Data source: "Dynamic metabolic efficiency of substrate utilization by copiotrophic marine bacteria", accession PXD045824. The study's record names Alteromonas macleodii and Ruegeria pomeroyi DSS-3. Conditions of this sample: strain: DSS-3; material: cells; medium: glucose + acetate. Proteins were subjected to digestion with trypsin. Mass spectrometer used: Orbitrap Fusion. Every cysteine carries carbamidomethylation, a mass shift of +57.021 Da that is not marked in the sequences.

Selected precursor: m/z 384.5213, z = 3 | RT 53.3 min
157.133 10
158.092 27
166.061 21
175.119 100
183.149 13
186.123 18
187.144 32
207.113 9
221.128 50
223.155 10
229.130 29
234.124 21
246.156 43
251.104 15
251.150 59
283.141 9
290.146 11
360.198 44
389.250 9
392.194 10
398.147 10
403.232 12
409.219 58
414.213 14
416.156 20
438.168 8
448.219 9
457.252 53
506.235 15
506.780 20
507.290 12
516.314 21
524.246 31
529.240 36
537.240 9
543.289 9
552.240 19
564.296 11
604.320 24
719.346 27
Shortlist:
1. IHYDVDYAR: 99%
Mods: none
Molecular formula: C52H74N14O16
Monoisotopic mass: 1150.5407 Da
Matched intensity: 47%
Bond coverage: 7 of 8
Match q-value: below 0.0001
Protein's organism: Ruegeria pomeroyi
Fragment assignments:
y1-NH3 158.092
y1 175.119
a2 223.155
y2-NH3 229.130
y2 246.156
b2 251.150
y3-NH3 392.194
y3 409.219
b3 414.213
int HYD 416.156
y4-H2O 506.235
y4 524.246
b4 529.240